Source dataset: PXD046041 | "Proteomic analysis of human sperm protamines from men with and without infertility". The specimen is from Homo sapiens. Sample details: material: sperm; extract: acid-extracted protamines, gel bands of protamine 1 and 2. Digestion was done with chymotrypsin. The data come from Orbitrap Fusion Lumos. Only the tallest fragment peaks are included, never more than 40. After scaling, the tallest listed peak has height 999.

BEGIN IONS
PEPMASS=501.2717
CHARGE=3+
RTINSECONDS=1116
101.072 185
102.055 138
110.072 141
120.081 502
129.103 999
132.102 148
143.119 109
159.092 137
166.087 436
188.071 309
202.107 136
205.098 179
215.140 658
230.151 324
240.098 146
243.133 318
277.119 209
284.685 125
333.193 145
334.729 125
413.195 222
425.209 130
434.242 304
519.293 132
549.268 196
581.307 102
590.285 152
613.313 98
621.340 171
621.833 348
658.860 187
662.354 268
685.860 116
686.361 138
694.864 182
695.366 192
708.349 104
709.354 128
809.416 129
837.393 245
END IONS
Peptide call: LEQQNKVLDTKW
How sure: 99%
Elemental formula: C67H108N18O21
Monoisotopic mass: 1500.7936 Da
Matched intensity: 41%
Bond coverage: 7 of 11
Observed mass: 1500.793 Da
Order taken from the database: Q3-V7
Annotation: 215.14 = a2, 621.83 = y10-NH3^2, 243.13 = b2, 434.24 = y3, 662.35 = y5, 549.27 = y4, 695.37 = y11^2 M+1, 101.07 = imm. Q, 694.86 = y11^2, 205.10 = y1, 621.34 = y10-H2O^2, 333.19 = y2, 686.36 = y11-H2O^2 M+1, 102.06 = imm. E, 159.09 = imm. W, 685.86 = y11-H2O^2